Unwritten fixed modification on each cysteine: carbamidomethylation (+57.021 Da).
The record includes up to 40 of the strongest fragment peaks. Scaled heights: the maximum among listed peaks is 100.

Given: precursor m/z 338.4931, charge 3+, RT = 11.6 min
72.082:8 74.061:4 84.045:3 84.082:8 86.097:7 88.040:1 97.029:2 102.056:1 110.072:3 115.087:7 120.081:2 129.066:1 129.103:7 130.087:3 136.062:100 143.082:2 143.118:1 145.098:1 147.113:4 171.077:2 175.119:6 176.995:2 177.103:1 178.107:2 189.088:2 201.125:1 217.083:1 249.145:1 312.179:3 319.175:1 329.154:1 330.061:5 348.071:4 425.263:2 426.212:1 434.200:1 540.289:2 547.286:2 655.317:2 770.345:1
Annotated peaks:
- T immonium, 74.06
- L/I immonium, 86.10
- D immonium, 88.04
- H immonium, 110.07
- a2, 115.09
- b2, 143.08
- y1, 175.12
- y2, 312.18
- y3, 425.26
- y4, 540.29
- y5, 655.32
- y6, 770.35
Rank 1: AATDDDLHR (confidence 99%)
Mods: none | Calculated mass: 1012.4574 Da | Explained intensity: 19% | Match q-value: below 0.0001 | Taxon: Homo sapiens | Measured neutral mass: 1012.457 Da | Stretches of unproven order: none

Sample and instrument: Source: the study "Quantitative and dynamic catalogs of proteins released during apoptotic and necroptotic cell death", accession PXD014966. The origin of the sample is Homo sapiens. Recorded for this sample: time: 1 h; method: label-free. The digest was prepared with trypsin. Fragment ions were generated by HCD.